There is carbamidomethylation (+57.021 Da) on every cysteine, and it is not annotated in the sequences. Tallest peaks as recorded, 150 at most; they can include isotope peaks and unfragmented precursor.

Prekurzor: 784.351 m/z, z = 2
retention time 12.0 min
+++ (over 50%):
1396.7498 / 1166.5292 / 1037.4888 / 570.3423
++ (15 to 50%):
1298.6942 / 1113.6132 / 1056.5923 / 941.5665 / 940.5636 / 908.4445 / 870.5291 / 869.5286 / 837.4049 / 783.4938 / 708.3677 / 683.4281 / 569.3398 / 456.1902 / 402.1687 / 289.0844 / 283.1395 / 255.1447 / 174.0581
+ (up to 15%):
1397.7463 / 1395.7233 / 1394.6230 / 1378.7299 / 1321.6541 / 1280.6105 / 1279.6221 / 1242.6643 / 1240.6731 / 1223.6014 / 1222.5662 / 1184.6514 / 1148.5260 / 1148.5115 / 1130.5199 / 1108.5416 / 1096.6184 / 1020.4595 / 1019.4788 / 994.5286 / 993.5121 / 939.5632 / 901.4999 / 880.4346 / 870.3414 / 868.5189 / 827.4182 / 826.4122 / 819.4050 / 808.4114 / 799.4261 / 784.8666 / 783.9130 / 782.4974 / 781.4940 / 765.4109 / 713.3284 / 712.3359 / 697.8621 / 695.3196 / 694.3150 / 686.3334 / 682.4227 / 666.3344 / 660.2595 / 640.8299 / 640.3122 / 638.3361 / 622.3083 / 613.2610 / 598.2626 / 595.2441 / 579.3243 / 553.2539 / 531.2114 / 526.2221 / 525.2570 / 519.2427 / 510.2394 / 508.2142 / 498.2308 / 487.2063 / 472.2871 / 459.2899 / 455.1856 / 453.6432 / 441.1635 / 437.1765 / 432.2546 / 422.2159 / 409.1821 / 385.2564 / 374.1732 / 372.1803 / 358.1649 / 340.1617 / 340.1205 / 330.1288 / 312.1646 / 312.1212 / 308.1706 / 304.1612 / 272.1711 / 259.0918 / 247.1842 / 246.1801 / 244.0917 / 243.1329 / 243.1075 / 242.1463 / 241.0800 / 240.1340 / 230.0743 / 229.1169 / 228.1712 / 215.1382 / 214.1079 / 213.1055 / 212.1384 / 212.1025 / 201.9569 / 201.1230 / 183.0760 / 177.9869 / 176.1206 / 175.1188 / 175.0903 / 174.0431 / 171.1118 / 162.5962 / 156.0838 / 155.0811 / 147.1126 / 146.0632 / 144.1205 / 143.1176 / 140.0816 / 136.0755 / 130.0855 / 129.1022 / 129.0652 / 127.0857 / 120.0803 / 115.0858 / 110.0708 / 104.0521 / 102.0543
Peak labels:
mz,ion
102.05,immonium E
104.05,immonium M
120.08,immonium F
146.06,a1
174.06,b1
175.12,y1
176.12,y1 isotope
289.08,b2
304.16,y2
312.12,int(EEA-H2O)
330.13,int(EEA)
374.17,a3
402.17,b3
432.25,y3
487.21,int(DLEE)
510.24,y8-H2O(2+)
519.24,y8(2+)
531.21,b4
579.32,y4
640.31,y10(2+)
660.26,b5
708.37,y5
819.41,y6-H2O
837.40,y6
908.44,y7
1019.48,y8-H2O
1020.46,y8-NH3
1037.49,y8
1148.53,y9-H2O
1166.53,y9
1279.62,y10
Best candidate: [Acetyl]-MDLEEAEEFKER
Match probability: 99%
Modified residues: acetylation on the N-terminus
Elemental formula: C66H102N16O26S
Cleavages seen: 11 of 11

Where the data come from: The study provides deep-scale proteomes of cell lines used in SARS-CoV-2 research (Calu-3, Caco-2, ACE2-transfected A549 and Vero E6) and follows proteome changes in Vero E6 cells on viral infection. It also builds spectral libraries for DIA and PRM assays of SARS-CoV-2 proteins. Proteins were subjected to digestion with trypsin. Tandem mass spectra were obtained on Orbitrap Fusion Lumos.